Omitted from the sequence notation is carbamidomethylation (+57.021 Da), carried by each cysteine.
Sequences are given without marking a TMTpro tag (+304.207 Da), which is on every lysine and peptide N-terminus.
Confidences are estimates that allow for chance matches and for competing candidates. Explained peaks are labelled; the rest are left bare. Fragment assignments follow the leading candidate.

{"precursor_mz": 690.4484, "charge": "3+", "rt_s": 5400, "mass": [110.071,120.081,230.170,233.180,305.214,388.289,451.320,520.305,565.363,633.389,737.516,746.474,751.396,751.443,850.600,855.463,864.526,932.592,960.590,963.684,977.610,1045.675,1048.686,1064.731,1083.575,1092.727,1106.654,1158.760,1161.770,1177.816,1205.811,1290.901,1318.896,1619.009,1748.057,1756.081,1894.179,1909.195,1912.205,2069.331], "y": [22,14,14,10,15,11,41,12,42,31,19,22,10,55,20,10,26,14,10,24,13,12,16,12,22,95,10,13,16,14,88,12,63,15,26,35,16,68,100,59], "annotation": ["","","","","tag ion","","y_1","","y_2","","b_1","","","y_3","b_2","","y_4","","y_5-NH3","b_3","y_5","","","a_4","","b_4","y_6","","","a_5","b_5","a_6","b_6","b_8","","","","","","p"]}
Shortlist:
- KLLELLWNK, firm, 99%
Formula: C80[13C]21H168N16[15N]6O22 | Monoisotopic mass: 2068.3230 Da | Precursor error: +0.2 ppm | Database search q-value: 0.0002 | Protein match: COP9 signalosome complex subunit 5 (Cops5, F7EUU4) | Protein positions: 291-299 | Measured neutral mass: 2068.323 Da | Order not shown by the fragments: none

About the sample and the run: Organism of origin: Rattus norvegicus. Recorded for this sample: material: hippocampus; time: aged (70 weeks old at start); tmt mix: ethanol gavage and water gavage rats; fraction: 10. Digest: trypsin. Instrument | Q Exactive HF.